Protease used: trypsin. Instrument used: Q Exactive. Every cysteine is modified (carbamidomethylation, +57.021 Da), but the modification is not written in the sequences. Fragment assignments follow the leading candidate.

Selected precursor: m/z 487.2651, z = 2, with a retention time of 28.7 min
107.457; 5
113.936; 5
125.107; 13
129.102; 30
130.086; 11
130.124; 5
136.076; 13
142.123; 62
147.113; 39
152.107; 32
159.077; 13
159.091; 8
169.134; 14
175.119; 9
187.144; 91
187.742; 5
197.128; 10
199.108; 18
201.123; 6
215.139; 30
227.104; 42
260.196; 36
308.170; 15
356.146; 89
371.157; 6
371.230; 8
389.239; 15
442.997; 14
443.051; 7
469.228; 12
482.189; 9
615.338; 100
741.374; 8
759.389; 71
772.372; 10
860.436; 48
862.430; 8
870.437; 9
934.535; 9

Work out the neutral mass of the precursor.
972.516 Da. Working: subtract the proton mass 1.00728 from the m/z, then multiply by 2.

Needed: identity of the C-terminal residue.
The residue is lysine (K).

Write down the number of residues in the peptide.
The peptide is 9 residues long.

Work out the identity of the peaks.
147.113 (y1) | 260.196 (y2) | 389.239 (y3) | 615.338 (y5) | 308.170 (y5²⁺) | 759.389 (y7) | 860.436 (y8) | 215.139 (b2) | 129.102 (y1-H2O) | 130.086 (y1-NH3) | 371.230 (y3-H2O) | 741.374 (y7-H2O) | 197.128 (b2-H2O) | 187.144 (a2) | 159.077 (internal TG) | 199.108 (internal PE-CO) | 227.104 (internal PE) | 356.146 (internal PEE) | 371.157 (internal GSPE) | 469.228 (internal PEEL)

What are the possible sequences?
* LTGSPEELK, probability 99%

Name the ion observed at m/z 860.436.
The ion at m/z 860.436 is y8, corresponding to the last 8 residues (TGSPEELK), charge 1+.

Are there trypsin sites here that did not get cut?
No site was missed.

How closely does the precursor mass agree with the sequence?
That is an error of +2.9 ppm, since the calculated m/z is 487.2637.

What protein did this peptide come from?
SSD domain-containing protein (HMPREF9195_00401, A0AA87NNA2, Treponema medium), residues 131 to 139.